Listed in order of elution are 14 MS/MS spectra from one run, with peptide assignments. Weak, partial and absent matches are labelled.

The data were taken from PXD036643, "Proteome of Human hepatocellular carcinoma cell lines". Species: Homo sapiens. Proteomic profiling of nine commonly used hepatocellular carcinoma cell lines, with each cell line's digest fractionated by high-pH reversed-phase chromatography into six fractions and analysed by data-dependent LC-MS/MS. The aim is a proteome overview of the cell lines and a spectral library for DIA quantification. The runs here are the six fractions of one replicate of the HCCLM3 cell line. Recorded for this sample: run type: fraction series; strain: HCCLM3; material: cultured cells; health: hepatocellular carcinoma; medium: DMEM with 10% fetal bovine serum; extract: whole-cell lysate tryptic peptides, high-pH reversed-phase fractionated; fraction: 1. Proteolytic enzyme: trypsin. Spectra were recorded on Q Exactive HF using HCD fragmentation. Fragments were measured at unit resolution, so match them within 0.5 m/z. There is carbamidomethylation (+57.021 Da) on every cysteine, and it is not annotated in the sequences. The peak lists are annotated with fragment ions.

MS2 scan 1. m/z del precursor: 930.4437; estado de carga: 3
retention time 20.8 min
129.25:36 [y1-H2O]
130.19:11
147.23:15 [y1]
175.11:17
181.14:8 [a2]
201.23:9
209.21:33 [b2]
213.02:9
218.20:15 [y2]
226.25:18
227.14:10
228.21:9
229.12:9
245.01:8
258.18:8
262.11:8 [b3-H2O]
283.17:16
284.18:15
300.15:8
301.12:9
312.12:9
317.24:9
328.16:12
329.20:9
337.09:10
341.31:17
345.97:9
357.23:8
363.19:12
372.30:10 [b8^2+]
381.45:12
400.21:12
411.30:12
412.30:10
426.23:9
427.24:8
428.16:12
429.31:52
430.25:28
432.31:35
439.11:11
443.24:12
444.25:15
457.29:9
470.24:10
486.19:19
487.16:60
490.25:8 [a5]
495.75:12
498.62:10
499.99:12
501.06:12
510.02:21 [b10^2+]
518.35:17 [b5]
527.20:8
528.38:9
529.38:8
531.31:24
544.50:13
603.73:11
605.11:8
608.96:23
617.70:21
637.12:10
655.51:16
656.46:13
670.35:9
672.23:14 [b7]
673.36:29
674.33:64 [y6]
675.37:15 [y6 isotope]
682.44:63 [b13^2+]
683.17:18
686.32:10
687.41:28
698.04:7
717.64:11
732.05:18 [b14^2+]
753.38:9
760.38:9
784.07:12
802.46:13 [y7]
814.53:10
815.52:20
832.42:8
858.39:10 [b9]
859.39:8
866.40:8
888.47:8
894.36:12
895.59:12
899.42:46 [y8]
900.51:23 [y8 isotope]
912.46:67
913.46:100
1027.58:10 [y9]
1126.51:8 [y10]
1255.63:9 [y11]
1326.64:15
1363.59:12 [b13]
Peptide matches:
  HAATHGPADCSEEVAEVKPKPETEAK via the M+1 peak (high)
Formula: C117H186N34O43S; Calculated monoisotopic mass: 2787.3134 Da; Taxon: Homo sapiens; Precursor neutral mass: 2788.309 Da (M+1 peak); Residues the ladder does not order: H1-A2, A3-H5, G6-P7, S11-E13, P21-E24

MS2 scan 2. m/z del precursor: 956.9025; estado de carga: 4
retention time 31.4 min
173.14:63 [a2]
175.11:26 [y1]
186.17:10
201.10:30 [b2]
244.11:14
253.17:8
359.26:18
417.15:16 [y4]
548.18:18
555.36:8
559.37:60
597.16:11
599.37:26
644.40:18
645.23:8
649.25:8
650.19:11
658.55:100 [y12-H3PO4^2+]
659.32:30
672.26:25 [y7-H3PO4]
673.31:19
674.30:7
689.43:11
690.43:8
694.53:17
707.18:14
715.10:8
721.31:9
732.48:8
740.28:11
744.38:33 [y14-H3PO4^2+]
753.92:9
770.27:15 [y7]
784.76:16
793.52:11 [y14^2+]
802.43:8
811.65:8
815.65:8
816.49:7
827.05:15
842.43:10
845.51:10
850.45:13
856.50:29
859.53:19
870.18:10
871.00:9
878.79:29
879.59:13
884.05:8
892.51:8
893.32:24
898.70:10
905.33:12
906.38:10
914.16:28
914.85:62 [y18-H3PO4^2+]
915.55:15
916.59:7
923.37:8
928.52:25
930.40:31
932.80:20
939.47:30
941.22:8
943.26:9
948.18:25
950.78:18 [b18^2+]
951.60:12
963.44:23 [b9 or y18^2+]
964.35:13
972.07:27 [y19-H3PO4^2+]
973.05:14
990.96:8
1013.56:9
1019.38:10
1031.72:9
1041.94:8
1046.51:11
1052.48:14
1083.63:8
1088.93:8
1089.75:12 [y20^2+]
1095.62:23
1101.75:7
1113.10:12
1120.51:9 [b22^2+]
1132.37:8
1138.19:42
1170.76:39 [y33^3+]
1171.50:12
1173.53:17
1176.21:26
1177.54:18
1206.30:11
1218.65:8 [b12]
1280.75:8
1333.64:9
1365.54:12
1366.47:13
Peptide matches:
  SLDGAEFSRPASVSENHDAGPDGDKRDEDGES[+79.9663]GGQR (fairly high)
Formula: C149H231N50O67P; Calculated monoisotopic mass: 3823.5943 Da; Precursor error: -3.5 ppm; Taxon: Homo sapiens; Precursor neutral mass: 3823.581 Da; Residues the ladder does not order: S1-L2, G4-S12, V13-N16, H17-D18, A19-D22, G23-D29, G30-S32, G33-Q35

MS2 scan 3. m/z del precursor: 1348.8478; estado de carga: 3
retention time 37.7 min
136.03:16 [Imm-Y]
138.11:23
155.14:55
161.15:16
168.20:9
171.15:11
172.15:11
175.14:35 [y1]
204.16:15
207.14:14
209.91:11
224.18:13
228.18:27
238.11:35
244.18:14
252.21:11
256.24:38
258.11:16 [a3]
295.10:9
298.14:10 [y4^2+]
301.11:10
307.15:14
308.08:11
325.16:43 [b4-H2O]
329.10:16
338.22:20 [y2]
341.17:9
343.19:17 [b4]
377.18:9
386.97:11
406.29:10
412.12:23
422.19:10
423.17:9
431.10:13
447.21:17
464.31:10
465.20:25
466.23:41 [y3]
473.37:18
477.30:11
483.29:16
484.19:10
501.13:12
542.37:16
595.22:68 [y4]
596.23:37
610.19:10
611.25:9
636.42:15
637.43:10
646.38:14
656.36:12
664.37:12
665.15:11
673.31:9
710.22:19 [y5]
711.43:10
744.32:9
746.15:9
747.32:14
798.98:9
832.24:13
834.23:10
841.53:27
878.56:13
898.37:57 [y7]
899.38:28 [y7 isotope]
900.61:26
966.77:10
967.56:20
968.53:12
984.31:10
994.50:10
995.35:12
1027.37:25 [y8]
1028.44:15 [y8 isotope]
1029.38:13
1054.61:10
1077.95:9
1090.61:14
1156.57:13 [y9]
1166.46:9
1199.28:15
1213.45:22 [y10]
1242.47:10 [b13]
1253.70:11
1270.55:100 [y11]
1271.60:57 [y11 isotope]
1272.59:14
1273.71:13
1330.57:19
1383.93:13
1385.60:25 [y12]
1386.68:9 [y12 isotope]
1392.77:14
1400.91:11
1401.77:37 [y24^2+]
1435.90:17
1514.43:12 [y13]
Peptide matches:
  TSPGTSSAYTSDSPGSYHN[+0.9840]EEDEEEDGGEEGMDEQYR via the M+1 peak (low)
  TSPGTSSAYTSDSPGSYHNEEDEEEDGGEEGMDEQYR via the M+2 peak (very low)
Taxon: Homo sapiens; Precursor neutral mass: 4043.522 Da (M+1 peak)

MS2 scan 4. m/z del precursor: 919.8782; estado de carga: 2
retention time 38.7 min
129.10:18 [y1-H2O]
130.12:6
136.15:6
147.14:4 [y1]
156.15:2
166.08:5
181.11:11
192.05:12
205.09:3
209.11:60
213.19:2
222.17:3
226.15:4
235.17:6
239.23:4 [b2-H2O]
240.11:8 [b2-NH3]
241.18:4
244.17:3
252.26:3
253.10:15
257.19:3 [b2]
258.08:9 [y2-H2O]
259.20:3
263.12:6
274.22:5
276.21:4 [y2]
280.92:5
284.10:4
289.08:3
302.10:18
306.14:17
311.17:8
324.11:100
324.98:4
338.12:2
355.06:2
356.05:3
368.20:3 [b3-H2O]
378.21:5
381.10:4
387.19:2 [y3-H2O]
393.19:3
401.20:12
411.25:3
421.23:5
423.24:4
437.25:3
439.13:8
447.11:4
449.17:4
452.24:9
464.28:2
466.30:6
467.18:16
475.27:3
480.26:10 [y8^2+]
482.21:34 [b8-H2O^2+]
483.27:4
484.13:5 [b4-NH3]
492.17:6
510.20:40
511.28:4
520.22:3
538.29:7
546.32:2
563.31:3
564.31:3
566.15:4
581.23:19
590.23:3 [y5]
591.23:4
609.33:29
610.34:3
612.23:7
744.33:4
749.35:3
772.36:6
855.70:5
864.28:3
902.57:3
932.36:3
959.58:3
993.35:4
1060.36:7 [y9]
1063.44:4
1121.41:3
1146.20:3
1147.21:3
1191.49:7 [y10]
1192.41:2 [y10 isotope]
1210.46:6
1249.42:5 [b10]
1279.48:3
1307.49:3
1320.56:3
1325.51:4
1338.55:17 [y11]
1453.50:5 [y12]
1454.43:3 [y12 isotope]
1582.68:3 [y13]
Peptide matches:
  KQEDFMTTMDANEEK + a sodium ion in place of a proton (+21.982 Da) (site open) (fairly high)
Taxon: Homo sapiens; Precursor neutral mass: 1837.742 Da

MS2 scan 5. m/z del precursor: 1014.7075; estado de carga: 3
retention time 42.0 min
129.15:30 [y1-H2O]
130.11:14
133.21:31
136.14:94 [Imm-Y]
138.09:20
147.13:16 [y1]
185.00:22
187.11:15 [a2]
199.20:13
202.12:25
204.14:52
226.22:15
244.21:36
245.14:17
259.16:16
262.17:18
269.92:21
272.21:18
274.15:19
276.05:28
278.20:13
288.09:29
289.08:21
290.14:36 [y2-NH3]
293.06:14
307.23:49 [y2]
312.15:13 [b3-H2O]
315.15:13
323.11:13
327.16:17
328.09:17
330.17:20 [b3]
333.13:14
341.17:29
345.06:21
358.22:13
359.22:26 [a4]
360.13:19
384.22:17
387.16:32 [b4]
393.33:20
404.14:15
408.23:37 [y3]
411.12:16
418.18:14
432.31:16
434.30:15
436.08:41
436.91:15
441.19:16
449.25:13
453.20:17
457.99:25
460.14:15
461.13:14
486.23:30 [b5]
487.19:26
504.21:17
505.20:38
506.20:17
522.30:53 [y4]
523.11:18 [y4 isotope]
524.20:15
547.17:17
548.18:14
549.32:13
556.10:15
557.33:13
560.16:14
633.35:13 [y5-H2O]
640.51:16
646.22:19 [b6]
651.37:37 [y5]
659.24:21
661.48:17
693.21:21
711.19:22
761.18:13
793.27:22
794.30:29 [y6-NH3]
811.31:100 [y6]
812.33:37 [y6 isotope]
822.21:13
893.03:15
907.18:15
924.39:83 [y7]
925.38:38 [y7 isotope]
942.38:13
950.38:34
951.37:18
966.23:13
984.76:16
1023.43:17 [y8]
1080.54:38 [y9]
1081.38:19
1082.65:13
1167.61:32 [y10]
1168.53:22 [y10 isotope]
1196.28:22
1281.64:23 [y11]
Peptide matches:
  VN[+0.9840]DGVCDCCDGTDEYNSGVICENTCK (high)
Formula: C116H180N34O52S5; Calculated monoisotopic mass: 3041.1089 Da; Precursor error: -2.7 ppm; Taxon: Homo sapiens; Precursor neutral mass: 3041.101 Da; Residues the ladder does not order: V1-D3, D7-Y15

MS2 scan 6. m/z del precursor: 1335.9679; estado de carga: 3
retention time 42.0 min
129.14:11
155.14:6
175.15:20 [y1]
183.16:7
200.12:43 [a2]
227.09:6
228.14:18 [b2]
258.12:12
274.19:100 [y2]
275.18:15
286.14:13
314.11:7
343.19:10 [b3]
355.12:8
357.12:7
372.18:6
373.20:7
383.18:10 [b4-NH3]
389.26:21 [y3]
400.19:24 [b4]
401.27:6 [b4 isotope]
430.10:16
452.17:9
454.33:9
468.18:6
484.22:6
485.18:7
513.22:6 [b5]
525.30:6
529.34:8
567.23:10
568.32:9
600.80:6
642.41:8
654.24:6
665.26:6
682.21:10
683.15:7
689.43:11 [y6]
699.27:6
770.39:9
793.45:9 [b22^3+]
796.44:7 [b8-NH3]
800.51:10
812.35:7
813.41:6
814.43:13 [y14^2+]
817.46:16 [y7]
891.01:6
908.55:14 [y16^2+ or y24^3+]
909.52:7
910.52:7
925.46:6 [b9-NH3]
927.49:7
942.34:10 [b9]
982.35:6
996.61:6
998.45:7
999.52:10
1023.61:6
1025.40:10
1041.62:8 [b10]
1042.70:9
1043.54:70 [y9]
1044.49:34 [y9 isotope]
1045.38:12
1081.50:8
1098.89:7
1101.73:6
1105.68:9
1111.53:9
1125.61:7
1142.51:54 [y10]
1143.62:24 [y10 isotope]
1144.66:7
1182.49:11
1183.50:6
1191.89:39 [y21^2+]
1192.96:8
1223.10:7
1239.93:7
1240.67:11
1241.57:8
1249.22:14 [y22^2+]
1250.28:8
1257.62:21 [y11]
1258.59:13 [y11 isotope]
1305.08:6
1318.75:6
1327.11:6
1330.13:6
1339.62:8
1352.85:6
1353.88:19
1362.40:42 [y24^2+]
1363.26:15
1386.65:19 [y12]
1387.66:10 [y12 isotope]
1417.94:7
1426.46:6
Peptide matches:
  NIDGIGDQEVIKPEN[+0.9840]GEHQDSTLKEDVPEQGKDDVR via the M+1 peak (fairly high)
Formula: C166H266N48O67; Calculated monoisotopic mass: 4003.8883 Da; Taxon: Homo sapiens; Precursor neutral mass: 4004.882 Da (M+1 peak); Residues the ladder does not order: N1-I2, G6-E9, I11-K12, P13-E14, G16-T22, L23-K24, P28-E29, G31-D33

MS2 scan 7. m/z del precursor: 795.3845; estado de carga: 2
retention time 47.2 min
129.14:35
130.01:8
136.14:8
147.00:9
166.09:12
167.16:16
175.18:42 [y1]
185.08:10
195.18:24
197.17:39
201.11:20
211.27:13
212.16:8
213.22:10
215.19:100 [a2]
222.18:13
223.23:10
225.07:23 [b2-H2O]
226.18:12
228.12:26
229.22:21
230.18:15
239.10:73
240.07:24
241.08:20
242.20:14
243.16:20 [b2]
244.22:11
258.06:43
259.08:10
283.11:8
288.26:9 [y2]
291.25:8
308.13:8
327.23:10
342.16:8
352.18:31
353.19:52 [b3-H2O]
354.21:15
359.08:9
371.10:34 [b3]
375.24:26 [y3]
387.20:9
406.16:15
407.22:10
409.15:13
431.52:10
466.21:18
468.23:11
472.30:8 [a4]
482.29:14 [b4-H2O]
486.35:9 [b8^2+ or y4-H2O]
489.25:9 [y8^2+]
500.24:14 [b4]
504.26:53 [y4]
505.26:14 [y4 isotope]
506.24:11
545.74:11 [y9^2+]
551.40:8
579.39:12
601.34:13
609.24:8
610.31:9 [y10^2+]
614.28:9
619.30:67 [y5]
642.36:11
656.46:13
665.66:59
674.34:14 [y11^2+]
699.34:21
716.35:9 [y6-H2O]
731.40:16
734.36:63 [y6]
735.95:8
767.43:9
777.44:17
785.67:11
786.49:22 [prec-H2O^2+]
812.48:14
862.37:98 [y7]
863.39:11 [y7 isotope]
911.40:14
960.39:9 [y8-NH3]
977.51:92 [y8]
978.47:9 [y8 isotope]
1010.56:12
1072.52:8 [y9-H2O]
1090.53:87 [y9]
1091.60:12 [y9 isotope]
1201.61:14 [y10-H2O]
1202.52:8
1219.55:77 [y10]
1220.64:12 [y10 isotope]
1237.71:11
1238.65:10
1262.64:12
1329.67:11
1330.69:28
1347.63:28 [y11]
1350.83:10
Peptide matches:
  EIQELDKDDESLR (high)
Formula: C65H108N18O28; Calculated monoisotopic mass: 1588.7580 Da; Precursor error: -2.3 ppm; Taxon: Homo sapiens; Precursor neutral mass: 1588.754 Da; Residues the ladder does not order: E1-I2

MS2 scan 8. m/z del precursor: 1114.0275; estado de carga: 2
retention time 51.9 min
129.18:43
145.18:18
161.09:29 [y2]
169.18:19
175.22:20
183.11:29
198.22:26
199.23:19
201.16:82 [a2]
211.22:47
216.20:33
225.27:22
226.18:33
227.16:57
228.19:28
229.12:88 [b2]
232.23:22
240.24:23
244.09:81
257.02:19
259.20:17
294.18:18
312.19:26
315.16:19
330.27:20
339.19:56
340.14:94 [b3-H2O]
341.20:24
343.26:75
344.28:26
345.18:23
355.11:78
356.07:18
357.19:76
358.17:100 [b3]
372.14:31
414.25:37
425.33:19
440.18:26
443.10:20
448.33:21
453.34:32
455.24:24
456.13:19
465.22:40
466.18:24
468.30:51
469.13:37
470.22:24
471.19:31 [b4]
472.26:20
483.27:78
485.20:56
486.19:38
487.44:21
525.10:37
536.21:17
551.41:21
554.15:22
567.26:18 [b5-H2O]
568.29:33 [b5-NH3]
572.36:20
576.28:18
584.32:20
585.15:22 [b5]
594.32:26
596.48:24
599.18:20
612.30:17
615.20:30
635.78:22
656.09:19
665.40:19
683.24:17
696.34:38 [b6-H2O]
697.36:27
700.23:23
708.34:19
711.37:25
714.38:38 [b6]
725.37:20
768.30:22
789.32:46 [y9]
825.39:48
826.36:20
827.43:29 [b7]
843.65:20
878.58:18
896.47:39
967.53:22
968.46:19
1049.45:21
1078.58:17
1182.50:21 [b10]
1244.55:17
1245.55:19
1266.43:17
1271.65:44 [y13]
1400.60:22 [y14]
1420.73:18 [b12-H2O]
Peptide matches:
  EVELNELEPEKQPMNAASGAA (high)
Formula: C93H151N25O36S; Calculated monoisotopic mass: 2226.0474 Da; Precursor error: -3.1 ppm; Taxon: Homo sapiens; Precursor neutral mass: 2226.040 Da; Residues the ladder does not order: E1-V2, P9-E10, K11-Q12, P13-G19

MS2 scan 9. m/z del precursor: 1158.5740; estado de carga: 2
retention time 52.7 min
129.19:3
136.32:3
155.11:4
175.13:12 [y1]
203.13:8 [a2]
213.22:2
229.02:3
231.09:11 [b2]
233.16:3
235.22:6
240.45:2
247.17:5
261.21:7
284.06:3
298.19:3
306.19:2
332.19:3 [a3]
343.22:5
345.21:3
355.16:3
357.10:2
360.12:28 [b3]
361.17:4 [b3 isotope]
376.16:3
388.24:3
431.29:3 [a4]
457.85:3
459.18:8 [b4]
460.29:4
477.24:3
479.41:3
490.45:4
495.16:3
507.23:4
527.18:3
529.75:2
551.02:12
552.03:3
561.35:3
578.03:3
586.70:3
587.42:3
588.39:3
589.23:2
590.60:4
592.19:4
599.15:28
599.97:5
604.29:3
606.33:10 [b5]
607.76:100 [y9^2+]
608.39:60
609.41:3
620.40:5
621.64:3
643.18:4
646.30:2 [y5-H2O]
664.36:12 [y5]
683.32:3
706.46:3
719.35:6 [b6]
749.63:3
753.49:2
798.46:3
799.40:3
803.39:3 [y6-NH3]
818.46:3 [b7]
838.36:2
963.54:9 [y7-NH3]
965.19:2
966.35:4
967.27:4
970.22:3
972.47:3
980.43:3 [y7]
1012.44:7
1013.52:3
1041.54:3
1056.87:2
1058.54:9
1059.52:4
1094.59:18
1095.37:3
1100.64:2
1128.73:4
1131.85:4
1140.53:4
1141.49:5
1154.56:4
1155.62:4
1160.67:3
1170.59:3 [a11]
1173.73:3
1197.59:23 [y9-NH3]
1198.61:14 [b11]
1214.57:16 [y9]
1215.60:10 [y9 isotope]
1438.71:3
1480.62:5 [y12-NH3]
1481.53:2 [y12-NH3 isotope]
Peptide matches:
  VMEVFLVPADPHCRPTQYR via the M+1 peak (high)
Formula: C103H159N29O28S2; Calculated monoisotopic mass: 2314.1351 Da; Taxon: Homo sapiens; Precursor neutral mass: 2315.133 Da (M+1 peak); Residues the ladder does not order: V1-M2, P8-D10, C13-R14, P15-Y18

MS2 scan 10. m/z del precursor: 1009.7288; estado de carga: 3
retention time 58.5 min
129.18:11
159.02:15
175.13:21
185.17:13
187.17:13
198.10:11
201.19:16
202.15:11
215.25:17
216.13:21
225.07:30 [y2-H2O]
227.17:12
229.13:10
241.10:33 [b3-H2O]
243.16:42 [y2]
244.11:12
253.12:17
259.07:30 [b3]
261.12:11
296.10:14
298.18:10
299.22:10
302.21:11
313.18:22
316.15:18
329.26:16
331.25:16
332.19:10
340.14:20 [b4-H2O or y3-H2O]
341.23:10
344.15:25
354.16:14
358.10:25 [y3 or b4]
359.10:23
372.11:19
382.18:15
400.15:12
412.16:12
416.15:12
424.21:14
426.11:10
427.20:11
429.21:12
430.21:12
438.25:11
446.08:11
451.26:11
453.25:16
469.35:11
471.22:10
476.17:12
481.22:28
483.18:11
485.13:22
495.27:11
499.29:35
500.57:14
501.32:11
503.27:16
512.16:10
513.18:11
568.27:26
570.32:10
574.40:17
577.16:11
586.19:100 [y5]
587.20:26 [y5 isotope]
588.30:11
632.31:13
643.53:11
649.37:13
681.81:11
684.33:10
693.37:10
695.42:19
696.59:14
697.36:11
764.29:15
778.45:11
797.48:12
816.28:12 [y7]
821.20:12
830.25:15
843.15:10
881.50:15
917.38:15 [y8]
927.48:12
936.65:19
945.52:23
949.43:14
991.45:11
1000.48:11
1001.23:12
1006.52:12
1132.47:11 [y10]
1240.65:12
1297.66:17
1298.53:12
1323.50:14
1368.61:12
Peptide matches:
  GNSVEELEEMDSQDAEMTNTTEPMDHS via the M+1 peak (fairly high)
Formula: C118H184N32O55S3; Calculated monoisotopic mass: 3025.1747 Da; Taxon: Homo sapiens; Precursor neutral mass: 3026.165 Da (M+1 peak); Residues the ladder does not order: G1-S3, V4-M17, T18-N19, T21-E22, P23-D25, H26-S27

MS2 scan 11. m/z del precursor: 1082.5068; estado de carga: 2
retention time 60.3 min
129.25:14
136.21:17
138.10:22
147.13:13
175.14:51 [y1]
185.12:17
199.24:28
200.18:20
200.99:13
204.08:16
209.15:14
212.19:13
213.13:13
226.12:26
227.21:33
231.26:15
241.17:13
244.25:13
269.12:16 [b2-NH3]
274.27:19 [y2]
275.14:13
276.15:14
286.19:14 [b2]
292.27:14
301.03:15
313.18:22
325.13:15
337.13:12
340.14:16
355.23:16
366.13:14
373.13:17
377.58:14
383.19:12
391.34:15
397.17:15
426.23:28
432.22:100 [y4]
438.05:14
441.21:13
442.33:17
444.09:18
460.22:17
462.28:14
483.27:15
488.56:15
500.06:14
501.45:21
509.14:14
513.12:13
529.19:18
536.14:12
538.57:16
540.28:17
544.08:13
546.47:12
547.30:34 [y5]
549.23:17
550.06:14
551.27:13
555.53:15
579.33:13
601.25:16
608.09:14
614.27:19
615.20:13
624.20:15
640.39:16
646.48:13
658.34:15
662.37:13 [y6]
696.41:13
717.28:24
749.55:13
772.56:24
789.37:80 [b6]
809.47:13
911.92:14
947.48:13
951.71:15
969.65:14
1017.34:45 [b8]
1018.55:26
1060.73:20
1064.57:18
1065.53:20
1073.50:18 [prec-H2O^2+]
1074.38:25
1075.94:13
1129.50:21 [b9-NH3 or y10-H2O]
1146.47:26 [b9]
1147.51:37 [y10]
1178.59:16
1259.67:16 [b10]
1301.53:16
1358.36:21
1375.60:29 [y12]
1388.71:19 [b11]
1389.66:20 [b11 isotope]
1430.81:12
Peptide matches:
  REFQLDLDEIENDN[+0.9840]GTVR (high)
Formula: C90H142N26O36; Calculated monoisotopic mass: 2163.0080 Da; Precursor error: -4.1 ppm; Taxon: Homo sapiens; Precursor neutral mass: 2162.999 Da; Residues the ladder does not order: R1-E2, F3-D6, L7-D8, G15-T16

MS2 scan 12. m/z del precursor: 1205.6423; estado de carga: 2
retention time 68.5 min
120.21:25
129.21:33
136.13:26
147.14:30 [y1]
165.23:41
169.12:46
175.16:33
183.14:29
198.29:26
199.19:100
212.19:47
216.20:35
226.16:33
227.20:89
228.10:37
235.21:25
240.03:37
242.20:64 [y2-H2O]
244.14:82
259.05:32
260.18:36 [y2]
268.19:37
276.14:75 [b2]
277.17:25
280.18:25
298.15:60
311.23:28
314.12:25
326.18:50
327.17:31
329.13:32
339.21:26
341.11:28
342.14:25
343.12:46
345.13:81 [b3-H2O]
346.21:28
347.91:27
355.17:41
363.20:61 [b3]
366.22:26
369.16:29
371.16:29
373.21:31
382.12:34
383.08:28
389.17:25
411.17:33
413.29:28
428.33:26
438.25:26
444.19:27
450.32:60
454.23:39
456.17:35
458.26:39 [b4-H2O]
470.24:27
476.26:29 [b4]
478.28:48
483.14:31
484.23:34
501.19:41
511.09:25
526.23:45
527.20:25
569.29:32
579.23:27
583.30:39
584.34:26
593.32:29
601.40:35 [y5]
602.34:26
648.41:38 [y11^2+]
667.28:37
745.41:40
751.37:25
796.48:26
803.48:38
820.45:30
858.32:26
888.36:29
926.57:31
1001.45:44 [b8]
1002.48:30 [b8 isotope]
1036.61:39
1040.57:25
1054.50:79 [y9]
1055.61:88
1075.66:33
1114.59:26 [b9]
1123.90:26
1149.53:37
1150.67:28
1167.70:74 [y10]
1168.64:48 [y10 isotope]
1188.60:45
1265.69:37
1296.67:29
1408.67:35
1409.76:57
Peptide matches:
  FQSLCHLDLQLPSLRPEDLK via the M+1 peak (fairly high)
Formula: C107H173N29O32S; Calculated monoisotopic mass: 2408.2522 Da; Taxon: Homo sapiens; Precursor neutral mass: 2409.270 Da (M+1 peak); Residues the ladder does not order: F1-Q2, C5-D8, P12-R15, P16-D18

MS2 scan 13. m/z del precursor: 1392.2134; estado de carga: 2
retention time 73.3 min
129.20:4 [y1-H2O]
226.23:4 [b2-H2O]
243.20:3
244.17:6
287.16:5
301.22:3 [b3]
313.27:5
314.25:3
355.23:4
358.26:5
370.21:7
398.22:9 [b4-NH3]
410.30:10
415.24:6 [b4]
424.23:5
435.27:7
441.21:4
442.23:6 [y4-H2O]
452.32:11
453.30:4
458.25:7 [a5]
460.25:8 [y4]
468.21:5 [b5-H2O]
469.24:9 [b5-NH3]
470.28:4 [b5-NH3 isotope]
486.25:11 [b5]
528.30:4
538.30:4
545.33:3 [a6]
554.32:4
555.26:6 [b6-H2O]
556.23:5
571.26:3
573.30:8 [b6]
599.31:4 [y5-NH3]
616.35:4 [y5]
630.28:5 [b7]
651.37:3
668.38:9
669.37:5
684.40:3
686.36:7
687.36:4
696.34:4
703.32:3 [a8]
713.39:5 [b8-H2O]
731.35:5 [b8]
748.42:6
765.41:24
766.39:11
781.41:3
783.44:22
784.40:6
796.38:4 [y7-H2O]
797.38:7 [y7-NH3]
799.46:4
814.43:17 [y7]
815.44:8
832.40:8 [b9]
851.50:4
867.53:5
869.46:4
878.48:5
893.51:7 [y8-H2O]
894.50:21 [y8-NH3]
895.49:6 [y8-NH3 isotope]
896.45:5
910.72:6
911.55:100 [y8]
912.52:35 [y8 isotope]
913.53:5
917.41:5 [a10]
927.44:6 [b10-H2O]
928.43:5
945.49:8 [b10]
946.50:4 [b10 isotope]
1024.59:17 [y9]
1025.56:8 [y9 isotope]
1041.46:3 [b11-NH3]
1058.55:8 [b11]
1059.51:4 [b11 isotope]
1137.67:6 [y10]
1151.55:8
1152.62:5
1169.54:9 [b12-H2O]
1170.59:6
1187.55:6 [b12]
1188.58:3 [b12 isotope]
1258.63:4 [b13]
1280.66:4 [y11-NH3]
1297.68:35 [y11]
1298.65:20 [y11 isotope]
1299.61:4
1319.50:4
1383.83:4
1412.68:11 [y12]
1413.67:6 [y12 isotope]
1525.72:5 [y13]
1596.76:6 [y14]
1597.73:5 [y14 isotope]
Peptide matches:
  KDGNASGTTLLEALDCILPPTRPTDK (high)
Formula: C118H199N33O42S; Calculated monoisotopic mass: 2782.4171 Da; Precursor error: -1.7 ppm; Precursor neutral mass: 2782.412 Da; Residues the ladder does not order: K1-G3, P20-T21, P23-K26

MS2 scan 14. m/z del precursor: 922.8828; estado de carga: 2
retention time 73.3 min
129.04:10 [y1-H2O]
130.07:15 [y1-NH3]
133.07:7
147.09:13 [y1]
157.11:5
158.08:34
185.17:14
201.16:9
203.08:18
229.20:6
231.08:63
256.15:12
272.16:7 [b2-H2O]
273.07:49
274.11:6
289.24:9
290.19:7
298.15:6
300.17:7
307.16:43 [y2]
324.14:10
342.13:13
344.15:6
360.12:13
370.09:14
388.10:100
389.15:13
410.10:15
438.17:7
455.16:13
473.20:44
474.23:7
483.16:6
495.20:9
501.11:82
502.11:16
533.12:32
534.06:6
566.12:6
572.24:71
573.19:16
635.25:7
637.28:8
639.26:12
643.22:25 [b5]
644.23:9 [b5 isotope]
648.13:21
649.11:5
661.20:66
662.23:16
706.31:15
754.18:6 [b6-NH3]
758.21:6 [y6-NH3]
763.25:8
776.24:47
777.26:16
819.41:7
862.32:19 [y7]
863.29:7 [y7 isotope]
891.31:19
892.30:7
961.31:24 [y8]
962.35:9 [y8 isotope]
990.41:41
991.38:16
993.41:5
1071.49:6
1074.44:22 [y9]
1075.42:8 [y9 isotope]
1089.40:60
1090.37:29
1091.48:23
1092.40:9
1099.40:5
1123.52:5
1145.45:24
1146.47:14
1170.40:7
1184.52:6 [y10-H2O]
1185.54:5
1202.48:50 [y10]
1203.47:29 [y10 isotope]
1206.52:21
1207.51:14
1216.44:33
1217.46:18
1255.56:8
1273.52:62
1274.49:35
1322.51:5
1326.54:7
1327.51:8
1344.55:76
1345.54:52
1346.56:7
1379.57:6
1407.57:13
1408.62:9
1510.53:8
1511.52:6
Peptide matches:
  ECEDSQLVSHLMSCK with a sodium ion in place of a proton (+21.982 Da) (unlocalised) (low)
Precursor neutral mass: 1843.751 Da